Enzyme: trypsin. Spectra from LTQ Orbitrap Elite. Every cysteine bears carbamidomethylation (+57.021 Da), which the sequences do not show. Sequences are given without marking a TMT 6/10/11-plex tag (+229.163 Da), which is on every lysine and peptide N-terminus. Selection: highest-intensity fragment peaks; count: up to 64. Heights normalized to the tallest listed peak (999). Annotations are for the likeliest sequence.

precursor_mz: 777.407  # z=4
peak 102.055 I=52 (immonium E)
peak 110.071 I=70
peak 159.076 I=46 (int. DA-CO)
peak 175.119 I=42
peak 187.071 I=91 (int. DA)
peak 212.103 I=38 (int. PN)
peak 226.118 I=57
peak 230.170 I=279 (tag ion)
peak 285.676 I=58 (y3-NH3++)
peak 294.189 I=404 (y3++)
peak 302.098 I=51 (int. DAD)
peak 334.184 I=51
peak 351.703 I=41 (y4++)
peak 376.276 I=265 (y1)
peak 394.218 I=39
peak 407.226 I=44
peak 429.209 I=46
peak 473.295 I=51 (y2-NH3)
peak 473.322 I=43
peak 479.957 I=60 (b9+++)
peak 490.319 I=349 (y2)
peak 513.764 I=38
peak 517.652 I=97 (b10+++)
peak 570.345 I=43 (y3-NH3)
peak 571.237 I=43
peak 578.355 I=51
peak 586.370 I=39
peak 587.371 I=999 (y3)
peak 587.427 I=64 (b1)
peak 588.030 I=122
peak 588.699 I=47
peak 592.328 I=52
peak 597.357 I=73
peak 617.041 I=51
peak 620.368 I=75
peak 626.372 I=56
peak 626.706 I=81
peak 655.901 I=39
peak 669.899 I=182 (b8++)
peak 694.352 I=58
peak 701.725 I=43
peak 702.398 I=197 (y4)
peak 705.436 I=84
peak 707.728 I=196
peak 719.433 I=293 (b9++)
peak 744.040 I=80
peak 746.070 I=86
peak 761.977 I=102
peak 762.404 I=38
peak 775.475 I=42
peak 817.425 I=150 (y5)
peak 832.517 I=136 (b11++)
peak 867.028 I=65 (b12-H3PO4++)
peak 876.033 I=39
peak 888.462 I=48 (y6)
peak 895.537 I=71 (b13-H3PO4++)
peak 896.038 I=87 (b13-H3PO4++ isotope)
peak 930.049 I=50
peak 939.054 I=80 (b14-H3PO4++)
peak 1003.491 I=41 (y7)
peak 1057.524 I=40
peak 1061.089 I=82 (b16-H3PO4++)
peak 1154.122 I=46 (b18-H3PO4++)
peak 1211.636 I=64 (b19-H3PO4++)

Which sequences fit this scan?
1. KPARPNSEVLLS(+79.97)GSEDADDPNK: fairly high
2. KPARPNSEVLLSGS(+79.97)EDADDPNK: very low